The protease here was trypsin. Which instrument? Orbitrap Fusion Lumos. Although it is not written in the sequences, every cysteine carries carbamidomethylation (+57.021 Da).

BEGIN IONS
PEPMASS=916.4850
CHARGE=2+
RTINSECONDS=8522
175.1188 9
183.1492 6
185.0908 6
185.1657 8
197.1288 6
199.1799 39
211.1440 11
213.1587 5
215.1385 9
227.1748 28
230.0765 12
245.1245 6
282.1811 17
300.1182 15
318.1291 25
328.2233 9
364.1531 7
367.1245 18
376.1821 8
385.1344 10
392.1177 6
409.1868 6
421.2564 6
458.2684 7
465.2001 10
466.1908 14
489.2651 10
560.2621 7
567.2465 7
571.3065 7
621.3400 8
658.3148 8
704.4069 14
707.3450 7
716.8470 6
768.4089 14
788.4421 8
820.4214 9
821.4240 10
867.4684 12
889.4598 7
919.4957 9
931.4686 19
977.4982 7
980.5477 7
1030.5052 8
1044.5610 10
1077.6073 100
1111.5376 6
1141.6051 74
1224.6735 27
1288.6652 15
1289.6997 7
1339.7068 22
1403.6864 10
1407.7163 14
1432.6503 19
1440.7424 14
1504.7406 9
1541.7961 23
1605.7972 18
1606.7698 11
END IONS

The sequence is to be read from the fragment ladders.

For precursor m/z 916.4850 and charge 2+: neutral mass 1830.955 Da.

y fragments, read from the C-terminus, starting with one water and one proton (19.018):
y1 175.1188: +156.1010 = R
y3 409.1868: +234.0680 = perhaps M(+15.99) + S (order unknown)
y5 621.3400: +212.1532 = perhaps L/I + V (order unknown)
y6 768.4089: +147.0689 = F
y7 931.4686: +163.0597 = Y
y8 1044.5610: +113.0924 = L/I
y9 1141.6051: +97.0441 = P
y10 1288.6652: +147.0601 = F
y11 1403.6864: +115.0212 = D
y12 1504.7406: +101.0542 = T
y13 1605.7972: +101.0566 = T
From the last y ion to the intact peptide (MH+): 226.17 = a gap consistent with L/I + L/I

The b-ion series, read from the N-terminus, with a start of 1.007 (one proton):
b2 227.1748: +226.1675 = a gap consistent with L/I + L/I
b3 328.2233: +101.0485 = T

That gives {226.1675}TTDFPLYF{212.1532}{234.0680}R; these steps do not settle the rest. Read L as L or I.

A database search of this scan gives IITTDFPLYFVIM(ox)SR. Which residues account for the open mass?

- II: calculated 226.168, observed 226.1675
- VI: calculated 212.152, observed 212.1532
- M(ox)S: calculated 234.067, observed 234.0680
Calculated mass 1830.959 Da; observed 1830.955 Da.

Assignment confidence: confident, 99%
Assigned peaks:
1077.6073,y9-CH4SO
1141.6051,y9
199.1799,a2
227.1748,b2
1224.6735,y10-CH4SO
318.1291,TTD internal
1541.7961,y13-CH4SO
1339.7068,y11-CH4SO
931.4686,y7
1605.7972,y13
1288.6652,y10
300.1182,TTD-H2O internal
704.4069,y6-CH4SO
768.4089,y6
1440.7424,y12-CH4SO
867.4684,y7-CH4SO
1044.5610,y8
1403.6864,y11
465.2001,TTDF internal
175.1188,y1
1504.7406,y12
328.2233,b3
621.3400,y5
571.3065,y9 2+
458.2684,y4-CH4SO
245.1245,y2-NH3
409.1868,y3